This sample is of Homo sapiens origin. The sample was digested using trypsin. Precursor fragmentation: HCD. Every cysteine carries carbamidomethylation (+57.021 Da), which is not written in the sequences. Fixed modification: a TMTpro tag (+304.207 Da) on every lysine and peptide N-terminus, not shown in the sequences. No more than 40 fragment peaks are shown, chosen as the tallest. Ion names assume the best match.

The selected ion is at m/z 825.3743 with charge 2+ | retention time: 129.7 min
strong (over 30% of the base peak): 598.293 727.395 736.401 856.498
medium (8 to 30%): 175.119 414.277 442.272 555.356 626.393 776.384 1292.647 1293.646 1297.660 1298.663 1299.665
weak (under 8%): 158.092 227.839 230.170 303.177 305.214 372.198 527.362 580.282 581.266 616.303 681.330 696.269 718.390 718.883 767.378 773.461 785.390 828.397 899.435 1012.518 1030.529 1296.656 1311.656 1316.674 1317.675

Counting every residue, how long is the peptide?
Its length is 10 residues.

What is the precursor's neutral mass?
From (m/z − 1.00728) × 2 we get 1648.734 Da.

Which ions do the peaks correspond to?
y(5)-H3PO4 = 598.293, b(5)-H3PO4 = 856.498, prec-H3PO4^2+ = 776.384, b(1) = 442.272, b(2) = 555.356, y(1) = 175.119, a(1) = 414.277, b(3) = 626.393, y(3)-H3PO4 = 372.198, y(2) = 303.177, b(4) = 773.461, y(5) = 696.269, whole tag = 305.214, a(2) = 527.362, y(1)-NH3 = 158.092

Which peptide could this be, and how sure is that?
HIAFT[Phospho]PES[Phospho]QR
Assignment confidence: 0.99

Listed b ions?
b1, b2, b3 and b4.

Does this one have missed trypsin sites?
There are none.

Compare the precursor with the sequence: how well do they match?
The calculated m/z is 825.3741, so the error is +0.3 ppm.